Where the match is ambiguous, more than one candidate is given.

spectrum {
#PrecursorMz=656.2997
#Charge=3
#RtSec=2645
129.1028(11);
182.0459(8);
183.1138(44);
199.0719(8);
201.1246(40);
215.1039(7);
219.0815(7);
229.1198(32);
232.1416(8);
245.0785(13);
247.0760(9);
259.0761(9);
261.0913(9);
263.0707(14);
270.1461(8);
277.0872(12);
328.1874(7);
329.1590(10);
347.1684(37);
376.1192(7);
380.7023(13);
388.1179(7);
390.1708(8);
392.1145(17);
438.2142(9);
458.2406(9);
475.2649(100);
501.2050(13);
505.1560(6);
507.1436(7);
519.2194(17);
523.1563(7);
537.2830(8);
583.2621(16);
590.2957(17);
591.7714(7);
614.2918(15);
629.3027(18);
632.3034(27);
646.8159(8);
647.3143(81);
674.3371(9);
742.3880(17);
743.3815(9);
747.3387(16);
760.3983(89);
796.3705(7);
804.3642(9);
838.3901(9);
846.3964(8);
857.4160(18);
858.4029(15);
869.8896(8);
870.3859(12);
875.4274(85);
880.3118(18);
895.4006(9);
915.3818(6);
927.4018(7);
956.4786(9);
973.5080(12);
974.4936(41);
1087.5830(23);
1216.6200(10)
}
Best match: LDM[Oxidation]DEMELVDLGDGRDK 95%
PTMs: oxidation on M3; Intensity explained: 70%; Source protein: Spermatogenesis-associated protein 13 (SPATA13, Q96N96); Protein positions: 502-518; Species: Homo sapiens; Precursor neutral mass: 1965.877 Da
Identified fragments: {"y1-H2O": 129.1028, "a2": 201.1246, "int VD": 215.1039, "b2": 229.1198, "int DE": 245.0785, "int EM": 261.0913, "int DM[Oxidation]": 263.0707, "int LVD": 328.1874, "int DGR": 329.1590, "int DEM": 376.1192, "y7++": 380.7023, "int M[Oxidation]DE": 392.1145, "y8++": 438.2142, "y4-NH3": 458.2406, "y4": 475.2649, "int DM[Oxidation]DE": 507.1436, "int M[Oxidation]DEM": 523.1563, "y5": 590.2957, "y6-H2O": 629.3027, "y6": 647.3143, "y12++": 674.3371, "y7-H2O": 742.3880, "y7": 760.3983, "y14++": 796.3705, "y8-H2O": 857.4160, "y8-NH3": 858.4029, "y15++": 869.8896, "y15++ isotope": 870.3859, "y8": 875.4274, "b7": 880.3118, "y16-CH4SO++": 895.4006, "y16++": 927.4018, "y9-H2O": 956.4786, "y9": 974.4936, "y10": 1087.5830, "y11": 1216.6200}

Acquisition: Source species: Homo sapiens. Enzyme used for proteolysis: trypsin. The method of fragmentation was HCD.